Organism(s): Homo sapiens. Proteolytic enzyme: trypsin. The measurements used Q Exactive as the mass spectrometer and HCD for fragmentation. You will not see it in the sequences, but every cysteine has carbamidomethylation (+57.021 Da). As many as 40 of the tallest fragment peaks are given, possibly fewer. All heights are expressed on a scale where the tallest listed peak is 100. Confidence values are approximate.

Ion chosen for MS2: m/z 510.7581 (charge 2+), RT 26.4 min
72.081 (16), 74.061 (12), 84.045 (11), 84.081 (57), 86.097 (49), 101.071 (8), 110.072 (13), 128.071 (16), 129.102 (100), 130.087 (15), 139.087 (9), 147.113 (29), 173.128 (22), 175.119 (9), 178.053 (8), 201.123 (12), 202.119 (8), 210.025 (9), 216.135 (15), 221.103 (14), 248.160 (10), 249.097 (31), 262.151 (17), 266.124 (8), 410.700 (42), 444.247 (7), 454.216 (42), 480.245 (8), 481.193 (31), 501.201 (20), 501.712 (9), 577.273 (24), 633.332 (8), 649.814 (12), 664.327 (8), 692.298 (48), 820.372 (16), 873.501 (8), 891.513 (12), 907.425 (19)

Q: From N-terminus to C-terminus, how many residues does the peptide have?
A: Number of residues: 8.

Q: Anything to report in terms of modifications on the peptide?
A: None to report.

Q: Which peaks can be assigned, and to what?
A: 175.119: y(1) +R, 262.151: y(2) +S, 577.273: y(4) +WE, 692.298: y(5) +D, 410.700: y(6)++ +K, 907.425: y(7) +S, 454.216: y(7)++, 201.123: b(2) +LS, 444.247: b(4) +KD, 173.128: a(2), 84.045: E-H2O immonium, 84.081: K-NH3 immonium, 86.097: L/I immonium

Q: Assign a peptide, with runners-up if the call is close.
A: LSKDWESR (near certain)

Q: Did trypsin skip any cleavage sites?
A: 1 in total, after K3.

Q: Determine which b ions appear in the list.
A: b2 and b4.

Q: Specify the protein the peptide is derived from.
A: Isoform 2 of Zinc finger protein 302 (ZNF302, Q9NR11-2), residues 69 to 76.